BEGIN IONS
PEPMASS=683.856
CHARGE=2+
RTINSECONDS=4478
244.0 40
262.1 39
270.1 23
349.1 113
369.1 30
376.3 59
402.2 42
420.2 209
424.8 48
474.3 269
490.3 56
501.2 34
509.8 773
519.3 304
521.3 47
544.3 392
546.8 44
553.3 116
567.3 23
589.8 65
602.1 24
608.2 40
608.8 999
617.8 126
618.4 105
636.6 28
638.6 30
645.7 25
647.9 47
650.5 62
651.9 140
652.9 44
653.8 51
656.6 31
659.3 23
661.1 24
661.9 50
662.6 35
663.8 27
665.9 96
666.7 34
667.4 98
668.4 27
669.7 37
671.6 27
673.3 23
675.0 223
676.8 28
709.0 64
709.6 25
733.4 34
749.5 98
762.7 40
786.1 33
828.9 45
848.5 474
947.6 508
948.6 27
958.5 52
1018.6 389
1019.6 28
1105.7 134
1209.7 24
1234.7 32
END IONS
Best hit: [TMT6plex]-GYAEVVVASEN
ID confidence: very strong, 99%
Mods: a TMT 6/10/11-plex tag on the N-terminus
Formula: C57[13C]4H96N13[15N]O21
Share of listed intensity explained: 39%
Bond coverage: 8 of 10
Neutral mass: 1365.697 Da
Termini: one end was not made by the enzyme
Peak labels:
ion	m/z
y2	262.1
y3	349.1
y4	420.2
y5	519.3
y6	618.4
b3	521.3
b4	650.5
b5	749.5
b6	848.5
b7	947.6
b8	1018.6
b9	1105.7
b10	1234.7
y4-H2O	402.2
parent-H2O^2	675.0
b7 isotope	948.6
b8 isotope	1019.6

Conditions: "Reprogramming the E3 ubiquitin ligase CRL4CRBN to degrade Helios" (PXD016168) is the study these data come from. Taxon: Homo sapiens. Sample details: run type: fraction series; strain: Jurkat; material: cells; health: T-cell acute lymphoblastic leukemia cell line; time: 4 hours; tmt channels: vehicle (DMSO) x3, ALV1 1 µM, ALV2 1 µM; fraction: 10. Digested with trypsin. Spectra were acquired by CID fragmentation; the instrument was Orbitrap Fusion Lumos. The fragment scans are low resolution (about ±0.5 m/z).